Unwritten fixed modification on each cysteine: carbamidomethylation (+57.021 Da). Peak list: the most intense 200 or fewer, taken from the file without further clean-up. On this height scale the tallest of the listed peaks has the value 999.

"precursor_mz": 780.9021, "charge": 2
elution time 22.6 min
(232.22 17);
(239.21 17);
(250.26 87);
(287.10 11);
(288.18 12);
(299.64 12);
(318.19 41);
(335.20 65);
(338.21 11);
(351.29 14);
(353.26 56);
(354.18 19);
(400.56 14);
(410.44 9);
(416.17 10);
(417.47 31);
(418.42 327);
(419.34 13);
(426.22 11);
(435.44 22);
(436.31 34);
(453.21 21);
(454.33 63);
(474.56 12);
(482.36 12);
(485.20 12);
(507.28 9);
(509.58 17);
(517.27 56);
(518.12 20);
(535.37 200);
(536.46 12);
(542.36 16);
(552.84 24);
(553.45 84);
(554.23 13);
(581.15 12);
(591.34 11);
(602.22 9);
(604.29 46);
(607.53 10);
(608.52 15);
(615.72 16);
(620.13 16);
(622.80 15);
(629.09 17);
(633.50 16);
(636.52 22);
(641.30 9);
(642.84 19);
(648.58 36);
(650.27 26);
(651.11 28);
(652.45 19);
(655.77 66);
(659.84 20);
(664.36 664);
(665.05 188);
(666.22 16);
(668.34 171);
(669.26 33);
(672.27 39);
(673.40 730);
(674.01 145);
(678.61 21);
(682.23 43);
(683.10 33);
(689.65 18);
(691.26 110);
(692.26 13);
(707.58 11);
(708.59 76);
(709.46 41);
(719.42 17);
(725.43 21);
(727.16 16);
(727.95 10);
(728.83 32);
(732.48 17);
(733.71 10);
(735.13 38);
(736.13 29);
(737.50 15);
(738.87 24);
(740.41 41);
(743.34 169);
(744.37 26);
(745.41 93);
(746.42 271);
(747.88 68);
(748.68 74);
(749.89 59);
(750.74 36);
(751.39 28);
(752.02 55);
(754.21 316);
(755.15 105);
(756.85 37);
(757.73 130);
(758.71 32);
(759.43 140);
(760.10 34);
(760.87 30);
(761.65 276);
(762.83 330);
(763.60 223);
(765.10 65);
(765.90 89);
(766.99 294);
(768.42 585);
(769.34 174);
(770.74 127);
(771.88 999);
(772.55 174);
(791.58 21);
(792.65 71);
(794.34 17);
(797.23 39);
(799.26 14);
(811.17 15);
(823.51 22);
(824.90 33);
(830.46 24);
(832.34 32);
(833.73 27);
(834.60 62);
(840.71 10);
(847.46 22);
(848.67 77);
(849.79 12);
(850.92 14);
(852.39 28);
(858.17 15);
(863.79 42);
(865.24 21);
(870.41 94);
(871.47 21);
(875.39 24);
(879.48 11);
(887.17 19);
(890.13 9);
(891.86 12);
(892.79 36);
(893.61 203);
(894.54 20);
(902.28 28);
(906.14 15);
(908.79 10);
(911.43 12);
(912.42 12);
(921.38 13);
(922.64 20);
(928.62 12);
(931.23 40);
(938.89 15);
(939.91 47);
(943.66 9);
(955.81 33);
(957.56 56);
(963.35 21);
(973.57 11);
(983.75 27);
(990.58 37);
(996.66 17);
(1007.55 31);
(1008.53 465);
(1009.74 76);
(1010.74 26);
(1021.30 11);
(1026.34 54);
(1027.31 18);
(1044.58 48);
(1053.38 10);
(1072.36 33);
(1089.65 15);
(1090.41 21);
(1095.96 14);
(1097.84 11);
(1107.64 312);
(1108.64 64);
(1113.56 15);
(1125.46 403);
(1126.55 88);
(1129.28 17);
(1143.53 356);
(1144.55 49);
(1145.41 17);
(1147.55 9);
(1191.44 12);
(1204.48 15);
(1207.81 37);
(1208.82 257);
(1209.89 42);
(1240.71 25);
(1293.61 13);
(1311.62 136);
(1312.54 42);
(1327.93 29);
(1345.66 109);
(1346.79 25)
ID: SQHTVDTTSSVPAPK(+6) (firm)
PTMs: a heavy SILAC label on K15
Chemical formula: C59[13C]6H107N19O25
Backbone bonds with an ion: 11 of 14
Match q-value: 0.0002
From protein: Ubiquitin-associated protein 2 (Ubap2, Q91VX2)
Organism: Mus musculus
Neutral mass: 1559.790 Da
Peaks accounted for: 250.26: y2 | 335.20: b3-H2O | 353.26: b3 | 354.18: b3 isotope | 418.42: y4 | 419.34: y4 isotope | 436.31: b4-H2O | 454.33: b4 | 535.37: b5-H2O | 536.46: b5-H2O isotope | 553.45: b5 | 650.27: b6-H2O | 664.36: y13-H2O++ | 668.34: b6 | 669.26: b6 isotope | 673.40: y13++ | 751.39: b7-H2O | 771.88: precursor-H2O++ | 852.39: b8-H2O | 870.41: b8 | 871.47: b8 isotope | 893.61: y9 | 894.54: y9 isotope | 957.56: b9 | 990.58: y10-H2O | 1008.53: y10 | 1044.58: b10 | 1107.64: y11 | 1108.64: y11 isotope | 1125.46: b11-H2O | 1143.53: b11 | 1144.55: b11 isotope | 1208.82: y12 | 1209.89: y12 isotope | 1240.71: b12 | 1311.62: b13 | 1312.54: b13 isotope | 1345.66: y13 | 1346.79: y13 isotope

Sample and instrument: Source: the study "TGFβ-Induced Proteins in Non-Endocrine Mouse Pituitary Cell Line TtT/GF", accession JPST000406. organism=Mus musculus. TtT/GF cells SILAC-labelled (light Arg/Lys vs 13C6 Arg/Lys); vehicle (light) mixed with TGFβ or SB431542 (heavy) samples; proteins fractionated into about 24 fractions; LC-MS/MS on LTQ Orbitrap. Experimental condition: strain: TtT/GF; material: cultured cells; silac mix: vehicle (light) and TGFβ (heavy); fraction: fraction 14. The digestion used trypsin. Spectra were acquired on LTQ Orbitrap. Fragment tolerance: 0.5 m/z.